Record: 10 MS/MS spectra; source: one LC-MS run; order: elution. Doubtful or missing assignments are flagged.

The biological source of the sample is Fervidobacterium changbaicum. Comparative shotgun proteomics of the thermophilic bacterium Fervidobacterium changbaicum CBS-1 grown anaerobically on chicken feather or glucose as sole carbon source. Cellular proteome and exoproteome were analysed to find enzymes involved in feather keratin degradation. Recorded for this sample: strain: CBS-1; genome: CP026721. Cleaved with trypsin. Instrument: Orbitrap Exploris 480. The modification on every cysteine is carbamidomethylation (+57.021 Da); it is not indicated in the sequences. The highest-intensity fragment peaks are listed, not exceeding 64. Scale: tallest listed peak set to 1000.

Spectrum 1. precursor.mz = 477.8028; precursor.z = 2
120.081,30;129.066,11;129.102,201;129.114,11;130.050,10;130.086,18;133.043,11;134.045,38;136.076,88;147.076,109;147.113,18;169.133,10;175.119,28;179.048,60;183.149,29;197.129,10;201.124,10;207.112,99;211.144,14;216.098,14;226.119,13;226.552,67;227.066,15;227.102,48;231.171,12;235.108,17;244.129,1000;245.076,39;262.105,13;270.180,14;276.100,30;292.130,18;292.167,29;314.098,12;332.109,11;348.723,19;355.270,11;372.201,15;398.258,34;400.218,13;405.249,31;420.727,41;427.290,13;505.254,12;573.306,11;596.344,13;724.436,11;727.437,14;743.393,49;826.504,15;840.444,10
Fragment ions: 405.25 [y8-NH3 2+]; 826.50 [y8]; 727.44 [y7]; 211.14 [b2-NH3]; 400.22 [b4]; 427.29 [y4]; 231.17 [y2]; 724.44 [b7]
Plausible peptides:
1. KVGDKPVVL (prob. 0.85)
Modifications: none
Calculated monoisotopic mass: 953.5910 Da
Organism: Fervidobacterium changbaicum
Cleavage: one end was not made by the enzyme
Stretches of unproven order: G3-D4, P6-V7, V8-L9

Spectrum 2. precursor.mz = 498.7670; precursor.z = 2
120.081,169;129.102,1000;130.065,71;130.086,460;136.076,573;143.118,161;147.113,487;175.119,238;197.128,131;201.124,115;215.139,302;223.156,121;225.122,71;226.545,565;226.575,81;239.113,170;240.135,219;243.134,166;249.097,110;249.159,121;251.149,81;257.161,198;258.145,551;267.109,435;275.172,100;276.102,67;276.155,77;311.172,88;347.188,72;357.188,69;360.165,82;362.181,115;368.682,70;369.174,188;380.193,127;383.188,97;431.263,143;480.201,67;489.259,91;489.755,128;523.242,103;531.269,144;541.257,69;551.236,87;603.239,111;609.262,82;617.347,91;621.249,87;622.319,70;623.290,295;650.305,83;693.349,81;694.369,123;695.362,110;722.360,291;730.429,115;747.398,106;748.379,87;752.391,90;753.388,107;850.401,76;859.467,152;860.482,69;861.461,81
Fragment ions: 129.10 [y1-H2O]; 258.15 [y2-NH3]; 147.11 [y1]; 130.09 [y1-NH3]; 267.11 [b2]; 623.29 [b5]; 722.36 [b6]; 257.16 [y2-H2O]; 239.11 [a2]; 859.47 [y7]; 431.26 [y4]; 489.76 [precursor-H2O 2+]; 380.19 [b3]; 694.37 [a6]; 362.18 [b3-H2O]; 730.43 [y6]; 249.10 [b2-H2O]; 275.17 [y2]; 617.35 [y5]
Plausible peptides:
1. HELWGVQK (prob. 0.99)
Modifications: none
Calculated monoisotopic mass: 995.5189 Da
Organism: Fervidobacterium changbaicum
Cleavage: one end was not made by the enzyme
Stretches of unproven order: none

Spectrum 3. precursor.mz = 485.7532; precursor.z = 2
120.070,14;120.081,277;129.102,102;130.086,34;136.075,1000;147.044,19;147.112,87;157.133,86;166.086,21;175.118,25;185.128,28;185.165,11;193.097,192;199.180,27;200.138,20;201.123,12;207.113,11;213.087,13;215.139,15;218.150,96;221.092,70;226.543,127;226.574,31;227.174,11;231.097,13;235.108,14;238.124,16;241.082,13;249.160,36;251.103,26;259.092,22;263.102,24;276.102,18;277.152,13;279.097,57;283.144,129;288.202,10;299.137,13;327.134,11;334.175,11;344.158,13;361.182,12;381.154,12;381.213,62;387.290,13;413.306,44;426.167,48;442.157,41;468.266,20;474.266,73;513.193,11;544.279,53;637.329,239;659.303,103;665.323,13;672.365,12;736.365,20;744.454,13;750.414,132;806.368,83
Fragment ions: 136.08 [imm Y]; 637.33 [y5]; 193.10 [a2]; 750.41 [y6]; 474.27 [y4]; 221.09 [b2]; 249.16 [int YI-CO]; 344.16 [y3-NH3]; 277.15 [int YI]; 361.18 [y3]; 334.18 [b3]
Plausible peptides:
1. GYIYIRGE (prob. 0.95)
Modifications: none
Calculated monoisotopic mass: 969.4920 Da
Organism: Fervidobacterium changbaicum
Cleavage: one end was not made by the enzyme
Stretches of unproven order: G1-Y2, R6-E8

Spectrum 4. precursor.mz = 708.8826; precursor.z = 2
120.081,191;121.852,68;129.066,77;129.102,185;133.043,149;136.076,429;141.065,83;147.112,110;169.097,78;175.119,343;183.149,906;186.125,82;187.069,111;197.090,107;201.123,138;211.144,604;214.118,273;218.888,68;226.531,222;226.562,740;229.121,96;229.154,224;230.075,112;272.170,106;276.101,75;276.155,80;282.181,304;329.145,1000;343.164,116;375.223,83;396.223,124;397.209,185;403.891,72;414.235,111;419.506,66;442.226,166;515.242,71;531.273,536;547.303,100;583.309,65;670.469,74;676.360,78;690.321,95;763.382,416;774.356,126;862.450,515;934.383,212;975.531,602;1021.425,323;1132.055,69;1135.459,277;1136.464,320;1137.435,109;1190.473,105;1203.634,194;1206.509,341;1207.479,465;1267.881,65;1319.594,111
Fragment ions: 329.15 [b3]; 975.53 [y9]; 862.45 [y8]; 763.38 [y7]; 214.12 [b2]; 1203.63 [y11]; 129.10 [y1-H2O]; 442.23 [b4]; 414.24 [a4]; 147.11 [y1]; 197.09 [b2-NH3]; 547.30 [y5]; 375.22 [y3]; 186.13 [a2]; 276.16 [y2]
Plausible peptides:
1. VNDIIVSEATVEK (prob. 0.99)
Modifications: none
Calculated monoisotopic mass: 1415.7508 Da
Organism: Fervidobacterium changbaicum
Cleavage: one end was not made by the enzyme
Stretches of unproven order: V1-N2, S7-E8, A9-T10

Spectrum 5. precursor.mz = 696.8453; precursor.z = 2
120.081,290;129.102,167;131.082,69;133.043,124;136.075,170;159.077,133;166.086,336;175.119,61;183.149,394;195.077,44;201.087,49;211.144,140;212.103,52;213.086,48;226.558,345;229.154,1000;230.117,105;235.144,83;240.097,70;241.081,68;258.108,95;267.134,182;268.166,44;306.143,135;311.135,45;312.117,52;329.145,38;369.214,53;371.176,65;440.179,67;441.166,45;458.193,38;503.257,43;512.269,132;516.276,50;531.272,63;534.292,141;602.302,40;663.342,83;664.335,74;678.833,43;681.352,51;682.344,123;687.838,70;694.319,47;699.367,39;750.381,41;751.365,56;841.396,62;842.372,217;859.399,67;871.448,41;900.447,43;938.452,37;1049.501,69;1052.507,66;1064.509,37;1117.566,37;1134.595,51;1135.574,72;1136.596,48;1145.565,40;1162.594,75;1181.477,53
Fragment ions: 166.09 [y1]; 120.08 [imm F]; 842.37 [b7-NH3]; 267.13 [y2]; 534.29 [y5]; 306.14 [y3-H2O]; 133.04 [imm C(cam)]; 682.34 [b6-NH3]; 230.12 [a2]; 258.11 [b2]; 1135.57 [y10]; 687.84 [precursor-H2O 2+]; 240.10 [b2-H2O]; 241.08 [b2-NH3]; 440.18 [b4-H2O]; 859.40 [b7]; 1052.51 [b9-NH3]; 371.18 [int LCP]; 841.40 [b7-H2O]; 369.21 [int PIGT]; 312.12 [b3-NH3]; 681.35 [b6-H2O]; 516.28 [y5-H2O]; 694.32 [y6]; 441.17 [b4-NH3]; 311.14 [b3-H2O]; 268.17 [int PIG]; 699.37 [b6]; 329.15 [b3]; 458.19 [b4]; 1117.57 [y10-H2O]
Plausible peptides:
1. QEAEKLCPIGTF (prob. 0.99)
Modifications: only the fixed ones
Calculated monoisotopic mass: 1391.6755 Da
Organism: Fervidobacterium changbaicum
Cleavage: one end was not made by the enzyme
Stretches of unproven order: Q1-E2, K5-L6, P8-G10

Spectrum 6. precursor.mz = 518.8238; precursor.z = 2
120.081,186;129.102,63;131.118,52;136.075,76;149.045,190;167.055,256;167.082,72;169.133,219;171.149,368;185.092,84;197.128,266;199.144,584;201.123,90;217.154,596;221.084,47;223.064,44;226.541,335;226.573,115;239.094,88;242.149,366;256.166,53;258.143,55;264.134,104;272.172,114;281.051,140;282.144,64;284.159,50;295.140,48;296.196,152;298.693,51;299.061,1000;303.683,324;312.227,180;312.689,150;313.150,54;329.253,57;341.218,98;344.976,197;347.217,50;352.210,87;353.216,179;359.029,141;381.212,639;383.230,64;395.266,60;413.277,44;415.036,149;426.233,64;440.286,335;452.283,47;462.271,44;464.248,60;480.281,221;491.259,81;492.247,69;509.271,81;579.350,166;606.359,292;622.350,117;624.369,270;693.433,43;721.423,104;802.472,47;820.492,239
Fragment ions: 606.36 [b6-H2O]; 624.37 [b6]; 721.42 [b7]; 395.27 [y4-H2O]; 413.28 [y4]; 693.43 [a7]
Plausible peptides:
1. QVVPISPAII (prob. 0.30)

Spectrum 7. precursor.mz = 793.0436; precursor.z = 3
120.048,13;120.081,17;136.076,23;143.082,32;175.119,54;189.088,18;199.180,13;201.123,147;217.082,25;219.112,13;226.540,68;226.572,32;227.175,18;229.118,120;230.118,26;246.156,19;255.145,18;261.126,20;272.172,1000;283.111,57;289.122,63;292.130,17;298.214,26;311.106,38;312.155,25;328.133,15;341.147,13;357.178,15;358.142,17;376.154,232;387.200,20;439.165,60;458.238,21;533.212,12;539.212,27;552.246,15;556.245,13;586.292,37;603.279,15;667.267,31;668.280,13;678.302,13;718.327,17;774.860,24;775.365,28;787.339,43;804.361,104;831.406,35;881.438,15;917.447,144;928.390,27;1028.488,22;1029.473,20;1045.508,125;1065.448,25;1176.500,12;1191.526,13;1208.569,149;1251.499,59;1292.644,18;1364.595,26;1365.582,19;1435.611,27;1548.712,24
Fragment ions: 1251.50 [y11]; 175.12 [y1]; 831.41 [y15 2+]; 143.08 [b2]; 775.37 [y14 2+ isotope]; 928.39 [y8]; 1435.61 [y13]; 1364.60 [y12]; 230.12 [b3]; 1065.45 [y9]; 1548.71 [y14]; 774.86 [y14 2+]; 136.08 [imm Y]; 246.16 [y2]; 718.33 [y13 2+]; 341.15 [b4-H2O]
Plausible peptides:
1. AASEADAVILALGEHYDMSGEAR isolated at M+1 (prob. 0.90)
Modifications: none
Calculated monoisotopic mass: 2375.1063 Da
Organism: Fervidobacterium changbaicum
Stretches of unproven order: E4-V8, G13-E14, Y16-E21

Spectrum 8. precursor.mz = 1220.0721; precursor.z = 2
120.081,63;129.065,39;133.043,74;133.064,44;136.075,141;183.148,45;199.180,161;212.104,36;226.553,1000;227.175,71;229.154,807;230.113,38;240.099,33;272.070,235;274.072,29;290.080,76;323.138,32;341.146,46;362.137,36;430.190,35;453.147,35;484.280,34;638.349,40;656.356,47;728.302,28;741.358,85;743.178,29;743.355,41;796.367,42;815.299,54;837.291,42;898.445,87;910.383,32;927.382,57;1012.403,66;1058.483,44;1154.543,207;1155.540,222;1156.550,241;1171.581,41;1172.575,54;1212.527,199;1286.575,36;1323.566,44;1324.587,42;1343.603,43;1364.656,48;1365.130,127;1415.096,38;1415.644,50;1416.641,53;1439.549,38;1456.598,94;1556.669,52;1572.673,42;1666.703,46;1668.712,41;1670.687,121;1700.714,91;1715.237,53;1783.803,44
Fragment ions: 1154.54 [b21 2+]; 1212.53 [y11]; 199.18 [a2]; 136.08 [imm Y]; 1670.69 [y15]; 1456.60 [y13]; 227.18 [b2]; 120.08 [imm F]; 1364.66 [b13-NH3]; 656.36 [b6]; 1783.80 [y16]; 1323.57 [y12-H2O]; 796.37 [y7]; 638.35 [b6-H2O]; 430.19 [int EQTA]; 484.28 [b4]
Plausible peptides:
1. LIEQTAIDVDEPGFDHYSGYGL (prob. 0.90)
Modifications: none
Calculated monoisotopic mass: 2438.1278 Da
Organism: Fervidobacterium changbaicum
Cleavage: one end was not made by the enzyme
Stretches of unproven order: E3-Q4, T5-A6, D8-V9, D10-E11, P12-D15, H16-G21

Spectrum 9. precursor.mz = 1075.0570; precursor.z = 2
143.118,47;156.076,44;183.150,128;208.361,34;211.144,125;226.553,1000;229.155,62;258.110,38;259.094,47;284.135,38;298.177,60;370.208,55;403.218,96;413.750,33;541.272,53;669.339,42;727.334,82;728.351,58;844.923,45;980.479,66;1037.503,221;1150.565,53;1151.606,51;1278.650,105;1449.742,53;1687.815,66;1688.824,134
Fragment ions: 1037.50 [y12]; 1278.65 [y15]; 727.33 [y8]; 980.48 [y11]; 370.21 [b5]; 541.27 [y6]; 1150.57 [y13]; 1151.61 [b14-H2O]; 156.08 [y1]; 284.14 [y3]
Plausible peptides:
1. AIGAGLAM[+15.9949]GIGAIGPGVGEGSIGAH (prob. 0.90)
Modifications: oxidation on M8
Calculated monoisotopic mass: 2148.0997 Da
Organism: Fervidobacterium changbaicum
Cleavage: one end was not made by the enzyme
Stretches of unproven order: A1-G5, L6-I10, G11-A12, P15-V17, G18-E19, G20-I22, G23-A24

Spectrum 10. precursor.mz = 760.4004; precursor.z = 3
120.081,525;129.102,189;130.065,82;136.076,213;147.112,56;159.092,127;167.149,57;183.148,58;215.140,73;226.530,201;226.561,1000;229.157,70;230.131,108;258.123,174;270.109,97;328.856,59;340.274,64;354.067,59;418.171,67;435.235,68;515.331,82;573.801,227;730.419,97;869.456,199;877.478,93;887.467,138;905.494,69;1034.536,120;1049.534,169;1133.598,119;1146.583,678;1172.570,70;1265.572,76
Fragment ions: 1146.58 [y10]; 120.08 [b2-H2O 2+]; 573.80 [y10 2+]; 869.46 [b8-H2O]; 1049.53 [y9]; 887.47 [b8]; 1034.54 [b9]; 1133.60 [b10]; 730.42 [y6]; 270.11 [int PGD]; 877.48 [y7]; 515.33 [y4]; 215.14 [int IT]; 435.24 [b8-H2O 2+]
Plausible peptides:
1. KQLGMDITFVPGDFNTLINR (prob. 0.90)
Modifications: none
Calculated monoisotopic mass: 2278.1780 Da
Organism: Fervidobacterium changbaicum
Cleavage: one end was not made by the enzyme
Stretches of unproven order: K1-T8, G12-D13, N15-T16, L17-R20